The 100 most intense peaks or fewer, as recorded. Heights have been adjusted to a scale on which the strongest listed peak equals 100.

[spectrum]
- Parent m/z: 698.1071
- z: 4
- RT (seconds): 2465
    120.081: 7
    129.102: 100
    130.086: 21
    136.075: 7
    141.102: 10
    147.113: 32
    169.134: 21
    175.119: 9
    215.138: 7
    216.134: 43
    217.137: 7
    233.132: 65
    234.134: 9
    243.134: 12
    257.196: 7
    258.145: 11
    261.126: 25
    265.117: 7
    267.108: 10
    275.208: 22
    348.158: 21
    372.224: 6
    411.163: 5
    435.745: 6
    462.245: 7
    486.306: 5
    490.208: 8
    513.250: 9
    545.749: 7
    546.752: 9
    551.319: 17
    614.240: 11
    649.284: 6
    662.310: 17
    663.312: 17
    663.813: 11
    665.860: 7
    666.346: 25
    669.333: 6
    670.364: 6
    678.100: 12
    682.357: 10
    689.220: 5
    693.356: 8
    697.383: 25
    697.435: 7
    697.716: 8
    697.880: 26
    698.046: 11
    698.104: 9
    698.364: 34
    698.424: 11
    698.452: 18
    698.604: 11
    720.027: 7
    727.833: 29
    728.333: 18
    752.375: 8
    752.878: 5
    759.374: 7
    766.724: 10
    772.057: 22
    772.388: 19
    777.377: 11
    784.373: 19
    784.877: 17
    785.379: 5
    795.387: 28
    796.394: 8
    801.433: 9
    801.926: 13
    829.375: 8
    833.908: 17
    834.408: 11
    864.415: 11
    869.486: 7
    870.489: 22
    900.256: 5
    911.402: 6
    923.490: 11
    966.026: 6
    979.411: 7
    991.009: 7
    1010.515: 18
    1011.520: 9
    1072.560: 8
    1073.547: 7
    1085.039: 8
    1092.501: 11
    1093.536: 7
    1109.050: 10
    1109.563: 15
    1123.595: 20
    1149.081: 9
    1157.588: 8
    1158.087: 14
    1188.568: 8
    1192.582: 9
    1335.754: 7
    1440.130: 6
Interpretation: M[+15.9949]ISKPADSQDVHELVLSKEDFEKK
How sure: 99%
Chemical formula: C121H197N31O42S | Bond coverage: 18 of 23 | Protein match: Structural maintenance of chromosomes flexible hinge domain-containing protein 1 (SMCHD1, A6NHR9) | Location: 252-275 | Precursor neutral mass: 2788.399 Da | Order not shown by the fragments: M1-I2, S8-V11, F21-E22
Labelled peaks: 147.113: y1, 275.208: y2, 551.319: y4, 666.346: y5, 795.387: y6, 923.490: y7, 462.245: y7++, 1010.515: y8, 1123.595: y9, 1335.754: y11, 801.433: y13++, 1073.547: y18++, 1109.050: y19++, 1157.588: y20++, 772.057: y20+++, 261.126: b2, 348.158: b3, 759.374: b7, 1188.568: b11, 663.312: b12++, 727.833: b13++, 784.373: b14++, 833.908: b15++, 129.102: y1-H2O, 130.086: y1-NH3, 257.196: y2-H2O, 777.377: y6-H2O, 1149.081: y20-NH3++, 829.375: b8-NH3, 233.132: a2, 698.104: p++++, 215.138: internal EL-CO, 216.134: internal SK, 243.134: internal EL, 258.145: internal KE, 267.108: internal HE, 614.240: internal PADSQD, 120.081: imm. F, 217.137: internal SK 13C, 234.134: a2 13C, 663.813: b12++ 13C, 728.333: b13++ 13C, 772.388: y20+++ 13C, 784.877: b14++ 13C, 785.379: b14++ 13C2, 796.394: y6 13C, 834.408: b15++ 13C, 1011.520: y8 13C, 1158.087: y20++ 13C

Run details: The sample under study is from Homo sapiens. Sample details: clinical group: histologically normal; time: fetal; material: ovary; extract: basic reversed-phase peptide fractionation; method: basic reversed-phase fractionation, LTQ Orbitrap Elite; fraction: 07. The proteins had been digested by trypsin. The spectra were recorded with HCD fragmentation.